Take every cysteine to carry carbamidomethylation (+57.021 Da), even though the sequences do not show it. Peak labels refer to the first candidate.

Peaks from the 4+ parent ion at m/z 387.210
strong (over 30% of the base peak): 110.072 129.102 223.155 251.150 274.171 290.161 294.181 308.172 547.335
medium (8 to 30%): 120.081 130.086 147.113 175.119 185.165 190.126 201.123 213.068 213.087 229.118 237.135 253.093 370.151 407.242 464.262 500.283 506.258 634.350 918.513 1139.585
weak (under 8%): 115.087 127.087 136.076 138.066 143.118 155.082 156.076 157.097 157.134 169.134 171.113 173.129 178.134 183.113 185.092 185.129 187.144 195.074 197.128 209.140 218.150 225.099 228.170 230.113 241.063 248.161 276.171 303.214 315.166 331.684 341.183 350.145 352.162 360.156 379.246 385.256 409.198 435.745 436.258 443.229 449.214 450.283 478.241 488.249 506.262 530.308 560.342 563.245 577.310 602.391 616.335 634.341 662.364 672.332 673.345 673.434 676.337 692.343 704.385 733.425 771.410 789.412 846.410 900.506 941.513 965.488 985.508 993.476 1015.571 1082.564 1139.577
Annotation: 110.072 = immonium H, 120.081 = immonium F, 127.087 = int. GP-CO, 129.102 = y1-H2O, 130.086 = y1-NH3, 143.118 = int. IG-CO, 147.113 = y1, 155.082 = int. GP, 157.097 = int. GV, 171.113 = int. IG, 185.092 = int. PD-CO, 209.140 = int. HV-CO, 213.087 = int. PD, 223.155 = a2, 225.099 = int. DH-CO, 228.170 = int. VK, 237.135 = int. HV, 251.150 = b2, 253.093 = int. DH, 276.171 = y2-H2O, 290.161 = b3-H2O, 294.181 = y2, 308.172 = b3, 341.183 = int. KPD, 350.145 = int. PDH, 352.162 = int. DHV, 360.156 = int. PDF, 379.246 = a4, 407.242 = b4, 435.745 = y7 2+, 449.214 = int. PDHV, 464.262 = b5, 488.249 = y4-H2O, 506.262 = y4, 577.310 = int. PDHVK, 634.350 = y5, 676.337 = b7, 733.425 = y6, 985.508 = y8, 1082.564 = y9, 1139.585 = y10
Plausible peptides:
* HIGVGPDHVKPDFK (0.99)
Chemical formula: C71H108N20O19
Calculated mass: 1544.8100 Da
Intensity explained: 59%
Cleavages seen: 11 of 13
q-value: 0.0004
Protein: Glycerol-3-phosphate phosphatase (LOC118281744, A0A2H1X0X1)
Position in protein: 161-174
Protein's organism: Spodoptera frugiperda
Observed mass: 1544.811 Da
Stretches of unproven order: H1-I2, P11-D12

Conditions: Organisms in this study: Spodoptera frugiperda and Trichoplusia ni. Sample details: strain: Sf21; material: cells; extract: tryptic peptides, high pH reversed-phase prefractionated; method: MaxQuant Andromeda peak list, HCD FTMS. The proteins had been digested by trypsin. Processing: isotope clusters collapsed and converted to charge 1; other peaks left as measured.